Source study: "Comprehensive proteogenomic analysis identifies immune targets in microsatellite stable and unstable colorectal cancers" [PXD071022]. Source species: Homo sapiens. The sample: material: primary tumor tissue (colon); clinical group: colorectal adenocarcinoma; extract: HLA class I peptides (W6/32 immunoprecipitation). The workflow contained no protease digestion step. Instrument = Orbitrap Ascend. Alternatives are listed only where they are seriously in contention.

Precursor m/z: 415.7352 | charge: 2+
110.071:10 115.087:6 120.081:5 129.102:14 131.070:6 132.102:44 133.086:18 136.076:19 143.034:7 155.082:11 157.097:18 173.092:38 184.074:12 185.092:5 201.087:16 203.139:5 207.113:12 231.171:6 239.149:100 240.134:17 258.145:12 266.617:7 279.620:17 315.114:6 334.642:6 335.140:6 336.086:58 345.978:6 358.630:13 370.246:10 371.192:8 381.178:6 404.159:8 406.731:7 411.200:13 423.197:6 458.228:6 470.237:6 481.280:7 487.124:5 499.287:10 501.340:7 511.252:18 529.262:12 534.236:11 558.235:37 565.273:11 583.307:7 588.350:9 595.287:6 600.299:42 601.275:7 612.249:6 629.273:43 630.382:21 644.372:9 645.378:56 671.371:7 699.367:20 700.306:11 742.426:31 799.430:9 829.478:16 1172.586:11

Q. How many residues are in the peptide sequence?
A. It contains 8 residues.

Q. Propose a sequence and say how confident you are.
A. AEEKAAVL [0.99]

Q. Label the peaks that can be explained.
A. 132.102: y1; 173.092: a2; 201.087: b2; 231.171: y2; 370.246: int. KAAV; 406.731: precursor-H2O 2+; 458.228: b4; 501.340: y5; 511.252: b5-H2O; 529.262: b5; 600.299: b6; 630.382: y6; 671.371: a7; 699.367: b7
Looks chimeric with: APQGGM(+15.99)AAL, 2+, precursor 416.21. Ions: 203.139: y2; 411.200: b5; 558.235: b6; 629.273: b7; 700.306: b8